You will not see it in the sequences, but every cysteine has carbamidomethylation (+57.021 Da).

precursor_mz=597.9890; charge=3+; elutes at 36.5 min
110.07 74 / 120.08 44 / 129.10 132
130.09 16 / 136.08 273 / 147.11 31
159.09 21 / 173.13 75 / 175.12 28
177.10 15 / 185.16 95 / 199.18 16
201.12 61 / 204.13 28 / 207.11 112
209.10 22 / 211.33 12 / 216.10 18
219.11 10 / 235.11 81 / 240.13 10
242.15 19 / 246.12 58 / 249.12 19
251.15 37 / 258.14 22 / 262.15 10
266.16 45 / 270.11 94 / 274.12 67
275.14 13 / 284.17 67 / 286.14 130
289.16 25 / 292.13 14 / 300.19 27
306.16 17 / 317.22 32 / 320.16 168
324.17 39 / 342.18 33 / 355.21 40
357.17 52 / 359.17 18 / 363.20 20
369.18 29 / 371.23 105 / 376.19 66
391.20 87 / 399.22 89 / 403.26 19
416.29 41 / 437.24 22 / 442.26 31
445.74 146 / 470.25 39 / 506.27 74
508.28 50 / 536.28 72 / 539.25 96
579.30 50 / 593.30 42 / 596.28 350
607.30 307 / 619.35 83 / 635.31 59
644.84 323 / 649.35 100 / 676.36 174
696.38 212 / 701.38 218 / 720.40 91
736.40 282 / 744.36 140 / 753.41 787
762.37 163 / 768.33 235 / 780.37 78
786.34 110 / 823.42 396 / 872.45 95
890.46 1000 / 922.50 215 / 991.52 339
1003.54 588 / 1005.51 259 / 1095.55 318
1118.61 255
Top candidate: GVYAIGDIIHGPMLAHK
Confidence: very high
Modified residues: none; Explained intensity: 50%; Bonds covered: 10 of 16; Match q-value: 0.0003; From protein: Dihydrolipoyl dehydrogenase (PPAR00522_LOCUS5763, A0A6U0UY25); Location: 344-360; Precursor neutral mass: 1790.945 Da; Residues whose order the peaks leave open: G1-Y3, G6-I8, P12-L14
Assigned peaks: 147.11 [y1], 284.17 [y2], 355.21 [y3], 696.38 [y6], 753.41 [y7], 890.46 [y8], 445.74 [y8^2+], 1003.54 [y9], 644.84 [y12^2+], 701.38 [y13^2+], 320.16 [b3], 391.20 [b4], 823.42 [b16^2+], 130.09 [y1-NH3], 266.16 [y2-H2O], 129.10 [a2], 363.20 [a4], 207.11 [internal YA-CO], 209.10 [internal AH], 235.11 [internal YA], 242.15 [internal AIG], 251.15 [internal IH], 286.14 [internal IGD], 342.18 [internal PML], 357.17 [internal AIGD], 399.22 [internal IGDI], 110.07 [imm. H], 136.08 [imm. Y]

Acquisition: Organism(s): Polytomella sp. SAG 198.80. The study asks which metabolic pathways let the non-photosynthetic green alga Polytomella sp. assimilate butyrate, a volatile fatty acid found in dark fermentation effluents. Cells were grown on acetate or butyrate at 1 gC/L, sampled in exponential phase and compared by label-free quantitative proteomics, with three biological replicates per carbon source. Recorded for this sample: strain: SAG 198.80; material: cells; medium: HBP medium with butyrate (1 gC/L); time: exponential growth phase. The proteins underwent trypsin digestion. The mass spectrometer used for acquisition was Q Exactive HF.